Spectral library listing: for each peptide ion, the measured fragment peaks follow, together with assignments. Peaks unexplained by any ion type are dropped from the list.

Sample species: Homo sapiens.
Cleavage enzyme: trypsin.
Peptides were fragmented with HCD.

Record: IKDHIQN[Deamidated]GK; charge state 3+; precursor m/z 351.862
(101.071 3) <immonium Q>
(101.108 3) <immonium K>
(110.072 15) <immonium H>
(129.103 100) <y(1)-H2O+>
(130.087 14) <y(1)-NH3+>
(147.113 14) <y(1)+>
(186.124 8) <y(2)-H2O+>
(187.108 3) <y(2)-NH3+>
(204.135 54) <y(2)+>
(223.157 4) <internal-HI-CO>
(225.100 6) <internal-DH-CO>
(244.129 5) <internal-KD>
(247.641 3) <b(4)++>
(251.151 6) <internal-HI>
(253.094 27) <internal-DH>
(301.114 3) <internal-QN[Deamidated]G>
(301.152 4) <y(3)-H2O+>
(302.135 2) <y(3)-NH3+>
(319.162 28) <y(3)+>
(349.187 9) <y(6)++>
(357.213 2) <b(3)+>
(366.179 10) <internal-DHI>
(381.188 9) <internal-KDH>
(397.695 5) <y(7)-H2O++>
(398.187 4) <y(7)-NH3++>
(406.700 15) <y(7)++>
(429.211 10) <y(4)-H2O+>
(430.194 23) <y(4)-NH3+>
(447.222 12) <y(4)+>
(461.742 7) <y(8)-H2O++>
(462.240 10) <y(8)-NH3++>
(470.747 30) <y(8)++>
(476.263 3) <b(4)-H2O+>
(560.306 17) <y(5)+>
(697.366 9) <y(6)+>
(794.383 6) <y(7)-H2O+>
(812.393 13) <y(7)+>
Certainty: firm

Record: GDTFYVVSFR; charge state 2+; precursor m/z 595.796
(120.081 11) <immonium F>
(136.076 11) <immonium Y>
(175.120 4) <y(1)+>
(221.129 9) <internal-TF-CO>
(249.124 9) <internal-TF>
(256.094 10) <b(3)-H2O+>
(274.102 16) <b(3)+>
(322.188 8) <y(2)+>
(393.180 4) <a(4)+>
(403.161 13) <b(4)-H2O+>
(409.221 26) <y(3)+>
(412.189 8) <internal-TFY>
(421.174 6) <b(4)+>
(500.766 13) <y(8)-H2O++>
(508.289 47) <y(4)+>
(509.772 3) <y(8)++>
(566.227 9) <b(5)-H2O+>
(584.233 8) <b(5)+>
(586.795 11) <prec-H2O++>
(607.358 61) <y(5)+>
(665.294 2) <b(6)-H2O+>
(764.370 3) <b(7)-H2O+>
(770.420 100) <y(6)+>
(917.492 20) <y(7)+>
Certainty: firm

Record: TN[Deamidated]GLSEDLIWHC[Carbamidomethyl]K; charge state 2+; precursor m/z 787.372
(110.072 28) <immonium H>
(129.102 36) <y(1)-H2O+>
(133.044 7) <immonium C(cam)>
(147.113 30) <y(1)+>
(159.091 9) <immonium W>
(183.113 8) <internal-LS-H2O>
(199.073 8) <b(2)-H2O+>
(199.181 7) <internal-LI-CO>
(201.124 7) <internal-LS>
(217.081 12) <b(2)+>
(227.175 9) <internal-LI>
(258.145 12) <internal-GLS>
(274.104 29) <b(3)+>
(286.143 8) <internal-N[Deamidated]GL>
(298.097 13) <internal-HC[Carbamidomethyl]>
(307.145 66) <y(2)+>
(324.146 11) <internal-WH>
(359.194 68) <a(4)+>
(369.178 14) <b(4)-H2O+>
(387.187 24) <b(4)+>
(426.192 8) <y(3)-H2O+>
(444.204 99) <y(3)+>
(630.284 100) <y(4)+>
(679.332 10) <y(11)++>
(718.287 11) <b(7)+>
(736.846 23) <y(12)++>
(743.371 41) <y(5)+>
(778.367 9) <prec-H2O++>
(778.859 10) <prec-NH3++>
(813.368 9) <b(8)-H2O+>
(856.444 33) <y(6)+>
(944.452 10) <b(9)+>
(971.471 39) <y(7)+>
(1082.509 10) <y(8)-H2O+>
(1100.520 48) <y(8)+>
(1187.550 97) <y(9)+>
(1267.601 10) <b(11)+>
(1300.629 12) <y(10)+>
(1357.637 11) <y(11)+>
Certainty: firm